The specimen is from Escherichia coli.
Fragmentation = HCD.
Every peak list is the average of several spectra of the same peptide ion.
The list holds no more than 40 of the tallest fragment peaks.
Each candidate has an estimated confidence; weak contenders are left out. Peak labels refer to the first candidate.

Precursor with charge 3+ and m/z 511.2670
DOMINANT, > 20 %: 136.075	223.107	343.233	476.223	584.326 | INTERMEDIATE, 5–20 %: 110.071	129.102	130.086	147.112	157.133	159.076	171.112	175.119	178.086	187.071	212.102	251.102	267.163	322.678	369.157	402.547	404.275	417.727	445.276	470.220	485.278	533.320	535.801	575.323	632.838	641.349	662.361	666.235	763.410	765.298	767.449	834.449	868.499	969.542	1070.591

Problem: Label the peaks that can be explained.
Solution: 110.071 = imm H, 129.102 = y1-H2O, 130.086 = y1-NH3, 136.075 = imm Y, 147.112 = y1, 159.076 = internal TG, 212.102 = internal NP, 223.107 = a2, 251.102 = b2, 445.276 = y4, 485.278 = y9(2+), 535.801 = y10(2+), 575.323 = y11-H2O(2+), 584.326 = y11(2+), 632.838 = y12-NH3(2+), 641.349 = y12(2+), 767.449 = y7, 868.499 = y8, 969.542 = y9, 1070.591 = y10

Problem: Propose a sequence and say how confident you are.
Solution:
1. SYNPTTTGHKGQIK, almost certain

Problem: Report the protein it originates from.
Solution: Acetolactate synthase isozyme 3 large subunit (ilvI, P00893), residues 184 to 197.

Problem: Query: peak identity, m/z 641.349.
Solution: m/z 641.349 corresponds to y12(2+), i.e. the last 12 residues (NPTTTGHKGQIK), charge 2+.

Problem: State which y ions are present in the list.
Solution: y1, y4, y7, y8, y9, y10, y11 and y12.

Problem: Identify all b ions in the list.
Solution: b2.